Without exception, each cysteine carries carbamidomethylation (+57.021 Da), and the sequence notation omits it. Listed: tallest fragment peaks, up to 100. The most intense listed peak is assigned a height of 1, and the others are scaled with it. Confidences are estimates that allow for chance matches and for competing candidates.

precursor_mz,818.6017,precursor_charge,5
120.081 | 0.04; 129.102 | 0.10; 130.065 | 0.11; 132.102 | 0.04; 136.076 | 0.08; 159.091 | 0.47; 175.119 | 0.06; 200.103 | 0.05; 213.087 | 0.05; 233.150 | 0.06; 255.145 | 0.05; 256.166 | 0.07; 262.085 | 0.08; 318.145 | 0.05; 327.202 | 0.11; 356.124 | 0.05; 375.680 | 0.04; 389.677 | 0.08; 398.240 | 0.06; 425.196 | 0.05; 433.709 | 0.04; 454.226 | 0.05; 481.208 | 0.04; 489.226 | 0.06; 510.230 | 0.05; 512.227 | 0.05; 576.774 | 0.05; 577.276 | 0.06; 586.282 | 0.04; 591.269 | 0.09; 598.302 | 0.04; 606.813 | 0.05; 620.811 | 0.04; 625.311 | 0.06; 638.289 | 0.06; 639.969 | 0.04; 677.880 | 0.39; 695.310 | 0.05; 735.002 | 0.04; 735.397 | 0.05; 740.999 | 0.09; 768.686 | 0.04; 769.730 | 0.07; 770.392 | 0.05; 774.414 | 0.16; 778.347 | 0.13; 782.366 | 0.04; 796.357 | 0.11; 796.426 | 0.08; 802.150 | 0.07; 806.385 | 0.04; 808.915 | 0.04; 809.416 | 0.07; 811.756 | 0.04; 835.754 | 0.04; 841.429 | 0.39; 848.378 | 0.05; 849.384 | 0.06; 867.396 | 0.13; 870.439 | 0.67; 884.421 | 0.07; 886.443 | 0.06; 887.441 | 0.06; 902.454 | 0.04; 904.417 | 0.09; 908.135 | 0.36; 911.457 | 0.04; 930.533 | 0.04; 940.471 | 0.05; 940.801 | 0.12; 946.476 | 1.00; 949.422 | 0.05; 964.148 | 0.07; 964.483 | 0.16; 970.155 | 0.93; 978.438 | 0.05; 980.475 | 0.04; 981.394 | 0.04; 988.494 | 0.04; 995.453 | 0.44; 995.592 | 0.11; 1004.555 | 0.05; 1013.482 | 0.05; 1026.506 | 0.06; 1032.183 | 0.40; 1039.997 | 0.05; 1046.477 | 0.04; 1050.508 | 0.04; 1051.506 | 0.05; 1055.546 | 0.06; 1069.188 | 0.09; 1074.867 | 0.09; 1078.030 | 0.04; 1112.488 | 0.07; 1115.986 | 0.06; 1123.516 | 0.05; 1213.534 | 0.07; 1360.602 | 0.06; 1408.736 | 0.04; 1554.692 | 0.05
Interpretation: [Carbamyl]-TLHDQGTAQWADLSSQFYLREEDIGKNRAEVSQPR (probable)
Theoretical neutral mass: 4087.9736 Da; Explained intensity: 60%; Bond coverage: 15 of 34; From protein: Ubiquitin-like modifier-activating enzyme 1 (UBA1, P22314)
Fragment ions:
m/z 120.081: immonium F
m/z 136.076: immonium Y
m/z 159.091: immonium W
m/z 175.119: y1
m/z 200.103: internal AQ
m/z 255.145: y2-17
m/z 389.677: b7-18(2+)
m/z 425.196: b8-18(2+)
m/z 489.226: b9-18(2+)
m/z 510.230: b4
m/z 591.269: b10(2+)
m/z 638.289: b5
m/z 677.880: y12(2+)
m/z 695.310: b6
m/z 735.397: y13(2+)
m/z 769.730: y19(3+)
m/z 778.347: b7-18
m/z 796.357: b7
m/z 841.429: y21(3+)
m/z 849.384: b8-18
m/z 867.396: b8
m/z 870.439: y22(3+)
m/z 908.135: y23(3+)
m/z 946.476: y24(3+)
m/z 970.155: y25(3+)
m/z 995.453: b9
m/z 1032.183: y26(3+)
m/z 1074.867: y27(3+)

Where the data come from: organism=Homo sapiens. Conditions of this sample: clinical group: histologically normal; time: adult; material: natural killer cells; extract: basic reversed-phase peptide fractionation; method: basic reversed-phase fractionation, LTQ Orbitrap Elite; fraction: 15. The fragments were produced by HCD.